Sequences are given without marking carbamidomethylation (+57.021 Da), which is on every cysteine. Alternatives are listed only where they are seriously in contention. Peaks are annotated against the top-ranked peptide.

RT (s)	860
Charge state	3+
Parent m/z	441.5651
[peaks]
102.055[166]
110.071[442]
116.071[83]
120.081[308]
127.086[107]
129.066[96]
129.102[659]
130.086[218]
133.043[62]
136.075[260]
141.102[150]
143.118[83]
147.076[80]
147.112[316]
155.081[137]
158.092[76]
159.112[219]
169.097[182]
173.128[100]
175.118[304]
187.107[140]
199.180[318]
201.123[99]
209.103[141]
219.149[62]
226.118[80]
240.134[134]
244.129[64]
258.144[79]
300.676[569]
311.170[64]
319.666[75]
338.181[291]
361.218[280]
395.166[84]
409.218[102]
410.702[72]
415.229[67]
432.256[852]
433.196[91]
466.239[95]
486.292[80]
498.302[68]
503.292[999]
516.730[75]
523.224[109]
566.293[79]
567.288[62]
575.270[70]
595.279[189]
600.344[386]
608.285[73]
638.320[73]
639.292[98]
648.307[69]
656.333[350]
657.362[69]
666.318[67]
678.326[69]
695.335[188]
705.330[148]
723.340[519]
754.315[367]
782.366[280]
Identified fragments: 175.118 -> y1, 361.218 -> y3, 432.256 -> y4, 503.292 -> y5, 600.344 -> y6, 300.676 -> y6(2+), 657.362 -> y7, 201.123 -> b2, 338.181 -> b3, 409.218 -> b4, 466.239 -> b5, 595.279 -> b6, 666.318 -> b7, 723.340 -> b8, 410.702 -> b9(2+), 158.092 -> y1-NH3, 415.229 -> y4-NH3, 648.307 -> b7-H2O, 705.330 -> b8-H2O, 173.128 -> a2, 567.288 -> a6, 638.320 -> a7, 127.086 -> int(GP-CO), 129.066 -> int(AG), 141.102 -> int(PA-CO), 155.081 -> int(GP), 159.112 -> int(SV-CO), 169.097 -> int(PA), 187.107 -> int(SV), 209.103 -> int(HA), 226.118 -> int(AGP), 240.134 -> int(PAA), 258.144 -> int(ASV), 395.166 -> int(HAGE), 102.055 -> E immonium, 110.071 -> H immonium
Putative peptide: TVHAGEAGPAASVR
Reliability: firm
Chemical formula: C55H91N19O19
Monoisotopic mass: 1321.6739 Da
Bonds covered: 11 of 13
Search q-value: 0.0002
Source protein: Adenosine deaminase (LOC116293184, A0A6P8HN78)
Residues: 248-261
Observed mass: 1321.673 Da
Residues the ladder does not order: T1-V2, S12-V13

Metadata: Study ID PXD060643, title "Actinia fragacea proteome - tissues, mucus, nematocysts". Sample source (organism): Actinia fragacea. Conditions of this sample: material: nematocysts; extract: SDT buffer protein extract, trypsin digest. enzyme=trypsin. Analysis was carried out on Q Exactive HF.